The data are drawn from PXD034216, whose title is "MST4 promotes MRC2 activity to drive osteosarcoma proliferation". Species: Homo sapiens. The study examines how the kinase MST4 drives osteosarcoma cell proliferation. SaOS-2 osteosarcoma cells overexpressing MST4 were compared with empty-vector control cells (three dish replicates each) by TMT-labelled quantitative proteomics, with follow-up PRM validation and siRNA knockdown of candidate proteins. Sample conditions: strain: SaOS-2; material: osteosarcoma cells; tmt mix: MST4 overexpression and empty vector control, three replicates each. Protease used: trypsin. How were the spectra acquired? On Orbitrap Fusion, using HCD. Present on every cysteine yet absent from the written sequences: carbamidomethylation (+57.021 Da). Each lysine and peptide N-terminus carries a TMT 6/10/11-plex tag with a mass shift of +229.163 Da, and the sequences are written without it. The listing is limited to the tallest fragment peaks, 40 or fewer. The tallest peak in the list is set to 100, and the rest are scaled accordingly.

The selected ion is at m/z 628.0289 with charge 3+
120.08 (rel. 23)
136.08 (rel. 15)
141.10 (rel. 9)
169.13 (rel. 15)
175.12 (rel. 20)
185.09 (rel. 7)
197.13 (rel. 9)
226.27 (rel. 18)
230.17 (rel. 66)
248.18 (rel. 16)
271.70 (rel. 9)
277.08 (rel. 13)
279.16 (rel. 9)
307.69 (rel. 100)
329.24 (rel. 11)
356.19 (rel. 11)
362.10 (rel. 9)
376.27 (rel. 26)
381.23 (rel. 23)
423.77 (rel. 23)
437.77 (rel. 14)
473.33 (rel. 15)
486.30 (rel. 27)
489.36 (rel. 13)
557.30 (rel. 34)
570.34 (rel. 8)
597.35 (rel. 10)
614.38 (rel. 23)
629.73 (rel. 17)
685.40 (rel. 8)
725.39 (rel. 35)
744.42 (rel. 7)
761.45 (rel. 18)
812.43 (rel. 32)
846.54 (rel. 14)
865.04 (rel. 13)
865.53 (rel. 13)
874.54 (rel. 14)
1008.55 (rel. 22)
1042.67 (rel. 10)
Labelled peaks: y1 = 175.12, y5 = 557.30, y5++ = 279.16, y7 = 725.39, y8 = 812.43, y10 = 1008.55, b3 = 614.38, b3++ = 307.69, b4 = 761.45, b4++ = 381.23, b5 = 874.54, b5++ = 437.77, b6++ = 486.30, y3-NH3 = 356.19, b3-NH3 = 597.35, b4-NH3 = 744.42, b8-H2O++ = 570.34, a5 = 846.54, internal-PV-CO = 169.13, internal-SP = 185.09, internal-PV = 197.13, immonium F = 120.08, whole tag = 230.17
Top candidate: RIDFIPVSPAPSPTR
Conf.: confident, 99%
Modified residues: only the fixed ones; Formula: C83[13C]4H141N22[15N]O23; Mass error: -1.4 ppm; Bonds covered: 8 of 14; Order not fixed by the main ion series: R1-D3, P9-A10, P11-T14